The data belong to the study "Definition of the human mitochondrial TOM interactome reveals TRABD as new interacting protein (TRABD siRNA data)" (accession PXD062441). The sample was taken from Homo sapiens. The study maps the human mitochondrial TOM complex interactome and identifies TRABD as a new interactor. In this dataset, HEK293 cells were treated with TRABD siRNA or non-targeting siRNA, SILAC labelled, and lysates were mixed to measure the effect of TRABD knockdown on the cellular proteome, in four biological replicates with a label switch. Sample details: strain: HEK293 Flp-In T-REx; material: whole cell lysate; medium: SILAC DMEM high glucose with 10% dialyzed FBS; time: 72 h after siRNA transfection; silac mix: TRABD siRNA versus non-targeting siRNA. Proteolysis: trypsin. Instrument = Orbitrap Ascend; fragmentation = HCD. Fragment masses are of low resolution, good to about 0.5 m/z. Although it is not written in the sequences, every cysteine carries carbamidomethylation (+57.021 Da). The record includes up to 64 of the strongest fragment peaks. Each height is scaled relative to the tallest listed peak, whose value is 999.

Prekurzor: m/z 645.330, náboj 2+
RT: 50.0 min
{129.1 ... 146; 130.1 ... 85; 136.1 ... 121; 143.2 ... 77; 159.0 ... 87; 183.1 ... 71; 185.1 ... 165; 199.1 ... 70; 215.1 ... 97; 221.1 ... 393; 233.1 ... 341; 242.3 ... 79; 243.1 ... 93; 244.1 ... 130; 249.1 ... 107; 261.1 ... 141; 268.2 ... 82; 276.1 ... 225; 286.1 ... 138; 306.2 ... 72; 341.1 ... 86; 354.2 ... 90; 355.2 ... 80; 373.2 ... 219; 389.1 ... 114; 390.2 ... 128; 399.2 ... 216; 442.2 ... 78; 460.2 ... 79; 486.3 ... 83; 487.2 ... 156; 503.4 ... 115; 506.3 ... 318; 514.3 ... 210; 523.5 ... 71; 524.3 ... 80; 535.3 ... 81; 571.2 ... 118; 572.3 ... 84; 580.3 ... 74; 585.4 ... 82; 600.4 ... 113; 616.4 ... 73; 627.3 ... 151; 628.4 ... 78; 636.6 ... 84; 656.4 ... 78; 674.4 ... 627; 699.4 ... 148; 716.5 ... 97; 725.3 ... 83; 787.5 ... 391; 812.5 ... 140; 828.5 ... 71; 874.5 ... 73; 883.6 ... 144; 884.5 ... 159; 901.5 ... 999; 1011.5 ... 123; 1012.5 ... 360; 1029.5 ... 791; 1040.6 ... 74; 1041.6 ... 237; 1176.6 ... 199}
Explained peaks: 185.1 y1, 286.1 y2, 399.2 y3, 514.3 y4, 674.4 y5, 787.5 y6, 901.5 y7, 1029.5 y8, 1176.6 y9, 261.1 b2, 389.1 b3, 503.4 b4, 616.4 b5, 268.2 y2-18, 656.4 y5-18, 442.2 y7-18^2+, 1011.5 y8-18, 1012.5 y8-17, 506.3 y8-18^2+, 243.1 b2-18, 486.3 b4-17, 874.5 b7-17, 233.1 a2, 636.6 prec-18^2+
Call: IFQNLCDITR(+10.01) (near certain, 99%)
Modifications: a heavy SILAC label on R10
Elemental formula: C49[13C]6H90N12[15N]4O17S
Share of listed intensity explained: 56%
Backbone bonds with an ion: 9 of 9
Order not shown by the fragments: none